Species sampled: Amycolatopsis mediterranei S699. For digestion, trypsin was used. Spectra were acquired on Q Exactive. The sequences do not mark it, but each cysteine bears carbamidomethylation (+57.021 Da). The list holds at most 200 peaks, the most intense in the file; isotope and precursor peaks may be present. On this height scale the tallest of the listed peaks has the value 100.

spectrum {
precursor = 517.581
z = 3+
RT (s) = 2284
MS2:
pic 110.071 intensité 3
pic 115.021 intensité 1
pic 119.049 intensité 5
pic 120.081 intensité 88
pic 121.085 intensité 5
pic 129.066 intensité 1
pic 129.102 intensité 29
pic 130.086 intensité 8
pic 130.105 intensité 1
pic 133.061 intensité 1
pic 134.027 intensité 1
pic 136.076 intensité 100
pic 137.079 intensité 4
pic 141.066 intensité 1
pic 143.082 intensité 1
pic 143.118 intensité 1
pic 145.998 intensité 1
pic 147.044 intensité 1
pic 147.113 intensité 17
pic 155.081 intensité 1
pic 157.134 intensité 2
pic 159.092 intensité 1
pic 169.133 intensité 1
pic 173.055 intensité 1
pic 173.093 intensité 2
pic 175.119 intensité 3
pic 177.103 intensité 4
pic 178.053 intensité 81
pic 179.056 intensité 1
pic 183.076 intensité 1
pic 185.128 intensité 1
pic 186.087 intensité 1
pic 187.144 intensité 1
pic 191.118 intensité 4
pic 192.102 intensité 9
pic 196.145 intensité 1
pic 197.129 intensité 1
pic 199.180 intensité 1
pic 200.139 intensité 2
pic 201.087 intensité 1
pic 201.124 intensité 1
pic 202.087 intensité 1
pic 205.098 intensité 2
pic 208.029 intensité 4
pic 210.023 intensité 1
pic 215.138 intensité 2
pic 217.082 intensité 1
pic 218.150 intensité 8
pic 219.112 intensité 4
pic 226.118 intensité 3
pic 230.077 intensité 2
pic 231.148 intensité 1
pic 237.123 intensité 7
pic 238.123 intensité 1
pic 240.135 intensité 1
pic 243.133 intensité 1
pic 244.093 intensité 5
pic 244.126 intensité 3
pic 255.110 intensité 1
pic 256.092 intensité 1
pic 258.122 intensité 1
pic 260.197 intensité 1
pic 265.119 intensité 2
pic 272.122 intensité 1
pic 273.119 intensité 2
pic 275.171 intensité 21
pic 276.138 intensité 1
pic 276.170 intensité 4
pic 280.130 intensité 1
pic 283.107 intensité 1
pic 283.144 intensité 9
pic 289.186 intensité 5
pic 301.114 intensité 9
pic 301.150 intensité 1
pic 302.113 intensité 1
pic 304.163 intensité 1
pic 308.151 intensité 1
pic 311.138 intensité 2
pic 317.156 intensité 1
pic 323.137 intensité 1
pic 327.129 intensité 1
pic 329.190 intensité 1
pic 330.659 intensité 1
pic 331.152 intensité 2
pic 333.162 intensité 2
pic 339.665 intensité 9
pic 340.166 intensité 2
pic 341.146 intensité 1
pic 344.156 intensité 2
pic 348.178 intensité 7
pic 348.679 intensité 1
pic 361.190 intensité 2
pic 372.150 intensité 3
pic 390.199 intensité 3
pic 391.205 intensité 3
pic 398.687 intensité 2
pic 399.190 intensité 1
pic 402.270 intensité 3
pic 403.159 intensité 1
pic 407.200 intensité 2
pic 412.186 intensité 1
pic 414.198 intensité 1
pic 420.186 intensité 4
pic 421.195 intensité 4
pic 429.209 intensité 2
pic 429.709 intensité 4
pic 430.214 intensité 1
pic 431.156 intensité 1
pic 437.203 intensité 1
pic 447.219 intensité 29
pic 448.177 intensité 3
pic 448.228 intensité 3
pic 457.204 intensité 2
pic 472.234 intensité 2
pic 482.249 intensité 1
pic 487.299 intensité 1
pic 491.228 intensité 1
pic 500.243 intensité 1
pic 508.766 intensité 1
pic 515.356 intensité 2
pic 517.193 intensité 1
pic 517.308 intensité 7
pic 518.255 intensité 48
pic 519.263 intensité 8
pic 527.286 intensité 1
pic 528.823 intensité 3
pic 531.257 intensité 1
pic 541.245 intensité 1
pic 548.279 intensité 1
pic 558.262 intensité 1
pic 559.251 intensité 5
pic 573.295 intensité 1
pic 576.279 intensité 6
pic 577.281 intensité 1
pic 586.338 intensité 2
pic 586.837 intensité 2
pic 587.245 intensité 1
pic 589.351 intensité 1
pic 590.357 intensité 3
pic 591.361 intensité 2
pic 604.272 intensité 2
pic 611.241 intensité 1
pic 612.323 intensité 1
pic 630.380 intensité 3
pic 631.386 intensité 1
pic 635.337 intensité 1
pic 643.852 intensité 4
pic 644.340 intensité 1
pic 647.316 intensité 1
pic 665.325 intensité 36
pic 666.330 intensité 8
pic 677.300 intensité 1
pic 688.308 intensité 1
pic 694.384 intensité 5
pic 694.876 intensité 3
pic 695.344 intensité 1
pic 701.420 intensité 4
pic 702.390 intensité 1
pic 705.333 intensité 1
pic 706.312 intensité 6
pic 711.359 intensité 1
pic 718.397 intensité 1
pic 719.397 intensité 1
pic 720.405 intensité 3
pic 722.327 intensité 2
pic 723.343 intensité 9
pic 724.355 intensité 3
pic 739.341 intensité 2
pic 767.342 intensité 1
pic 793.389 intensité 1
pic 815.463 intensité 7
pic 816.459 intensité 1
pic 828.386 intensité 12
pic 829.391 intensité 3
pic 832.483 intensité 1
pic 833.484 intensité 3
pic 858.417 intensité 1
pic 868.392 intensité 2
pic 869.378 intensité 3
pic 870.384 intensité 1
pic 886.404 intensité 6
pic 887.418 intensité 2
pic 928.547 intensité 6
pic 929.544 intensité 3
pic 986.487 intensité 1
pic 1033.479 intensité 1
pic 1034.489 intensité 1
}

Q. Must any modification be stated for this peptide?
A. No modifications to list.

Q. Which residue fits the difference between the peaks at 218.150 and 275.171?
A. Observed difference: 57.021. Matching residue: glycine (G). Residue mass: 57.021.

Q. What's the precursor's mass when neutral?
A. The calculation (m/z − 1.00728) × 3 returns 1549.721 Da.

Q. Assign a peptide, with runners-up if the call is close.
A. FKDQGFYFAGDGAK
Confidence in the match: secure

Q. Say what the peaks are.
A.
| m/z | ion |
|---|---|
| 120.081 | Imm-F |
| 121.085 | Imm-F iso1 |
| 129.066 | AG internal |
| 129.102 | y1-H2O |
| 130.086 | y1-NH3 |
| 130.105 | y1-H2O iso1 |
| 136.076 | Imm-Y |
| 137.079 | Imm-Y iso1 |
| 147.113 | y1 |
| 173.055 | GD internal |
| 177.103 | GF-CO internal |
| 186.087 | QG internal |
| 191.118 | FA-CO internal |
| 200.139 | y2-H2O |
| 201.124 | y2-NH3 |
| 205.098 | GF internal |
| 218.150 | y2 |
| 219.112 | FA internal |
| 230.077 | GDG internal |
| 244.093 | DQ internal |
| 275.171 | y3 |
| 276.170 | b2 |
| 280.130 | b5-NH3++ |
| 283.144 | FY-CO internal |
| 301.114 | DQG internal |
| 311.138 | FY internal |
| 333.162 | y7++ |
| 390.199 | y4 |
| 429.209 | y5-H2O |
| 430.214 | y5-H2O iso1 |
| 447.219 | y5 |
| 500.243 | y6-H2O |
| 548.279 | a5 |
| 558.262 | b5-H2O |
| 559.251 | b5-NH3 |
| 576.279 | b5 |
| 577.281 | b5 iso1 |
| 647.316 | y7-H2O |
| 665.325 | y7 |
| 666.330 | y7 iso1 |
| 705.333 | b6-H2O |
| 706.312 | b6-NH3 |
| 723.343 | b6 |
| 828.386 | y8 |
| 829.391 | y8 iso1 |
| 858.417 | a7 |
| 868.392 | b7-H2O |
| 869.378 | b7-NH3 |
| 870.384 | b7-NH3 iso1 |
| 886.404 | b7 |
| 1033.479 | b8 |
| 1034.489 | b8 iso1 |
Likely also present: YTDDKLNADLLAAK, charge 3, m/z 517.61; its peaks: b2 265.119, y3 289.186, y4 402.270, y5 515.356, y6 630.380, y7 701.420, y8 815.463, y9 928.547